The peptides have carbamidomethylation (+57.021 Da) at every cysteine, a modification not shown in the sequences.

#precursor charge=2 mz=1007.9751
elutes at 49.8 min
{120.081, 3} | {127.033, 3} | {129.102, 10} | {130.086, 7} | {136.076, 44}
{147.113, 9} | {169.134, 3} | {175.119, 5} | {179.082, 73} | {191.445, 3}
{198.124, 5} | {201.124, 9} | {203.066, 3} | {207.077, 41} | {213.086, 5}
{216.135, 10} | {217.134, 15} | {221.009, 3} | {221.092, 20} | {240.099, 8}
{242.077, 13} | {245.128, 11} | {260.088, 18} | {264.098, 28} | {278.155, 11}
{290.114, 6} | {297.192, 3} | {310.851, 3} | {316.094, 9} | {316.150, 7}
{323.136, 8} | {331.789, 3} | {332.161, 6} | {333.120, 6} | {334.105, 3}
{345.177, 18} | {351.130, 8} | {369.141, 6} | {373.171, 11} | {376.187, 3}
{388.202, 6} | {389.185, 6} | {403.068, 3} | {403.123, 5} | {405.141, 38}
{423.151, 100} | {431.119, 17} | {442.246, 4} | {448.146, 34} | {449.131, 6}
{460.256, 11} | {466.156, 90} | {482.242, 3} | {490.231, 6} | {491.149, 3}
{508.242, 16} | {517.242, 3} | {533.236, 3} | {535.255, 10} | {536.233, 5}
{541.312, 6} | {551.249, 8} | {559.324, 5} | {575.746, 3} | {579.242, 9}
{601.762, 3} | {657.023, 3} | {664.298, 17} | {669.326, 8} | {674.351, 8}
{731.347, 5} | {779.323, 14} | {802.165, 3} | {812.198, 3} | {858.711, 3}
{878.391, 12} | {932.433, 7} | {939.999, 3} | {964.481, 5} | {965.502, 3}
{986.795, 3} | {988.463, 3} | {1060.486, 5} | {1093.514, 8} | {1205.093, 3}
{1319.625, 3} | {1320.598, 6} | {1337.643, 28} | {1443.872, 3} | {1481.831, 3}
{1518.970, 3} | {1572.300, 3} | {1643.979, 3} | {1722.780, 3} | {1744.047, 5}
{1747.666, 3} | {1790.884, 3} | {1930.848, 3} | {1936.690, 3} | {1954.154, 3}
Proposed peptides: {"(+43.01)-YGSDIVPFSKVDEEQMK": 0.99}
Elemental formula: C88H135N21O31S
Calculated monoisotopic mass: 2013.9354 Da
Bonds covered: 13 of 16
Source protein: X-ray repair cross-complementing protein 5 (XRCC5, P13010)
Residues: 316-332
Taxon: Homo sapiens
Measured neutral mass: 2013.936 Da
Order not fixed by the main ion series: P7-F8, S9-K10, E14-Q15
Ion assignments: 147.113 = y1 | 278.155 = y2 | 535.255 = y4 | 664.298 = y5 | 779.323 = y6 | 878.391 = y7 | 1093.514 = y9 | 1337.643 = y11 | 669.326 = y11++ | 207.077 = b1 | 264.098 = b2 | 351.130 = b3 | 466.156 = b4 | 579.242 = b5 | 129.102 = y1-H2O | 130.086 = y1-NH3 | 388.202 = y3-H2O | 389.185 = y3-NH3 | 517.242 = y4-H2O | 1319.625 = y11-H2O | 333.120 = b3-H2O | 448.146 = b4-H2O | 179.082 = a1 | 323.136 = a3 | 551.249 = a5 | 198.124 = int. SK-H2O | 203.066 = int. SD | 216.135 = int. SK | 217.134 = int. PF-CO | 242.077 = int. GSD-H2O | 245.128 = int. PF | 260.088 = int. GSD | 316.150 = int. SDI | 332.161 = int. PFS | 373.171 = int. GSDI | 460.256 = int. PFSK | 559.324 = int. PFSKV | 674.351 = int. PFSKVD | 120.081 = imm. F | 136.076 = imm. Y

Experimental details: The sample was taken from Homo sapiens. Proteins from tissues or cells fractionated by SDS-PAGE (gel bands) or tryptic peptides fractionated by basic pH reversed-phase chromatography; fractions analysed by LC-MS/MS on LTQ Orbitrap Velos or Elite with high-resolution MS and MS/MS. Conditions of this sample: clinical group: histologically normal; time: fetal; material: testis; extract: basic reversed-phase peptide fractionation; method: basic reversed-phase fractionation, LTQ Orbitrap Elite; fraction: 13. The proteins had been digested by trypsin. Fragmented using HCD.